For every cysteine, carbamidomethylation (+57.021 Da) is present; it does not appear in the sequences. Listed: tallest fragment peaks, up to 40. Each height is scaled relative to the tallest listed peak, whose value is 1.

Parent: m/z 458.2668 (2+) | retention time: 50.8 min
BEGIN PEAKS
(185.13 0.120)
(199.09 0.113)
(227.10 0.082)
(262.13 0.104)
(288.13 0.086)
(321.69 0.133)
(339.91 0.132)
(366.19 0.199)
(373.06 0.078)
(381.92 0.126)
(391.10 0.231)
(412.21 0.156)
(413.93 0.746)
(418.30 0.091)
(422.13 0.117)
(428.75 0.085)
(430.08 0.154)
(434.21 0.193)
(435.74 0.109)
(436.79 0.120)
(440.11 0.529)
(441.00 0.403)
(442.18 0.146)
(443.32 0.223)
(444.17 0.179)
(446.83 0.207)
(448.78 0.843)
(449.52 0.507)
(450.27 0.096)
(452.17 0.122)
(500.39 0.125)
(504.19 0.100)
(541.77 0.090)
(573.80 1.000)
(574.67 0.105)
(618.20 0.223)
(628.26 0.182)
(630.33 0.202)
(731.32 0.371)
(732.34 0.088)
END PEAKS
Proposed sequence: LALNIESR
Conf.: firm
Competing matches: none
Bond coverage: 5 of 7 | Protein: 6-phosphogluconate dehydrogenase, decarboxylating (gnd, P00350) | Position in protein: 18-25 | Cleavage: one end was not made by the enzyme | Order taken from the database: L1-A2, S7-R8
Explained peaks: b2 at 185.13, y2 at 262.13, y6++ at 366.19, y3-H2O at 373.06, y3 at 391.10, b4 at 412.21, prec-H2O++ at 448.78, y4 at 504.19, y5 at 618.20, y6 at 731.32, y6 M+1 at 732.34

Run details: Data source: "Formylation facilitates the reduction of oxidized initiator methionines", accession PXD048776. The sample originates from Escherichia coli. Sample details: method: C18 nanoLC, Orbitrap Fusion Lumos, positive mode, DDA CID. Protein cleavage by trypsin. Dissociation method: CID. MS2 resolution: low (0.5 m/z tolerance).